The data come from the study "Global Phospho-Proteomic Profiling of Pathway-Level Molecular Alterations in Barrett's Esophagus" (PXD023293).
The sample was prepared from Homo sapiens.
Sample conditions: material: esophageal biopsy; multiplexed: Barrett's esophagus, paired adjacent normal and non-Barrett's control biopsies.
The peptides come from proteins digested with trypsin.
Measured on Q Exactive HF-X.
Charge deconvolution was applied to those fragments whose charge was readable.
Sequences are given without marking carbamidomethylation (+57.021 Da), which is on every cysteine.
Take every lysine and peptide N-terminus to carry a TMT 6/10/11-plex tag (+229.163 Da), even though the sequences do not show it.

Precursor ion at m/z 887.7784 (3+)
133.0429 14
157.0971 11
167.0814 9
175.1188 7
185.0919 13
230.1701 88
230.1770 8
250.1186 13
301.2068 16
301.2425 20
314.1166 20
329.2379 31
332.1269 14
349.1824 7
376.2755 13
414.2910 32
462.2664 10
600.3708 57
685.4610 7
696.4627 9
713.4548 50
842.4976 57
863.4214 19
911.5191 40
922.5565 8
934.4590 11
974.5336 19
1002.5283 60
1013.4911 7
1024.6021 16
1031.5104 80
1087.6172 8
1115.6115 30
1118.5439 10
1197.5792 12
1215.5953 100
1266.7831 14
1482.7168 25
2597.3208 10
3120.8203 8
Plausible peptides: {"AIWIECLPSM(+15.99)PSPAGSQELSSR": 0.99}
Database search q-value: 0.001 | Measured neutral mass: 2660.313 Da | Stretches of unproven order: P8-M10, G15-E18
Explained peaks:
m/z 133.04: imm(C(cam))
m/z 157.10: internal PS-CO
m/z 167.08: internal PS-H2O
m/z 175.12: y1
m/z 185.09: internal PS
m/z 230.17: cleaved tag
m/z 301.21: b1
m/z 314.12: internal PSM(+15.99)-H2O
m/z 332.13: internal PSM(+15.99)
m/z 349.18: y3
m/z 414.29: b2
m/z 462.27: y4
m/z 600.37: b3
m/z 685.46: a4
m/z 713.45: b4
m/z 842.50: b5
m/z 863.42: y8
m/z 934.46: y9
m/z 974.53: a6
m/z 1002.53: b6
m/z 1013.49: y10-H2O
m/z 1031.51: y10
m/z 1087.62: a7
m/z 1115.61: b7
m/z 1118.54: y11
m/z 1197.58: y12-H2O
m/z 1215.60: y12
m/z 1482.72: y15-CH4SO